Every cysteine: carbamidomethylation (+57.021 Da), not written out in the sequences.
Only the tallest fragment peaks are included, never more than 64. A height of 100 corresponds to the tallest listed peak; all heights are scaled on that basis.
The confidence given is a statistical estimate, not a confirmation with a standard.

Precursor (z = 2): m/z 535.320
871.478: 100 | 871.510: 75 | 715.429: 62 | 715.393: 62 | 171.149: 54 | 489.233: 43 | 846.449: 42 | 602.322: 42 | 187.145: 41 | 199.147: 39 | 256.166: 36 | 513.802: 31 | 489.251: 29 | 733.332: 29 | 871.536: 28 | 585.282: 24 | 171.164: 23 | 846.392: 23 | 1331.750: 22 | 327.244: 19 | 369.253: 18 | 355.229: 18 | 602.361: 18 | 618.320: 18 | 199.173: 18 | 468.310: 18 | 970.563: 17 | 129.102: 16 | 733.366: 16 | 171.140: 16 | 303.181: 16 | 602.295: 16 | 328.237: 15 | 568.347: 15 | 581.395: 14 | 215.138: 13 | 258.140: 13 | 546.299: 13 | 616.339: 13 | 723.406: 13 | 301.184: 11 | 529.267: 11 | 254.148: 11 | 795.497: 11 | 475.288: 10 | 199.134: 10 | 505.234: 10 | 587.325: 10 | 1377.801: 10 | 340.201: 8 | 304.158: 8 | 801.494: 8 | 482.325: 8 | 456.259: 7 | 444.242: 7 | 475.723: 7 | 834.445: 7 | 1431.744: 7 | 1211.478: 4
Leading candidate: VVGVLLGEQR 99%
Modified residues: none
Formula: C47H84N14O14
Theoretical neutral mass: 1068.6291 Da
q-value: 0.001
Organism: Opisthorchis viverrini
Annotation: 303.181 (y2), 489.233 (y4), 602.322 (y5), 715.393 (y6), 871.510 (y8), 970.563 (y9), 199.147 (b2), 256.166 (b3), 355.229 (b4), 468.310 (b5), 581.395 (b6), 171.149 (a2)

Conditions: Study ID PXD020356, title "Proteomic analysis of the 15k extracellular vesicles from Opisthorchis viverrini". Derived from Opisthorchis viverrini. The study characterises the proteome of the larger extracellular vesicles (microvesicles pelleting at 15,000 g) released by the liver fluke Opisthorchis viverrini. Vesicles were split into surface-exposed peptides, luminal cargo and membrane-associated proteins, and each fraction was analysed by LC-MS/MS. The sample: material: extracellular vesicles pelleting at 15,000 g (microvesicles); extract: EV cargo (luminal) proteins. Peptides were produced with trypsin as the protease. Instrument: TripleTOF 6600.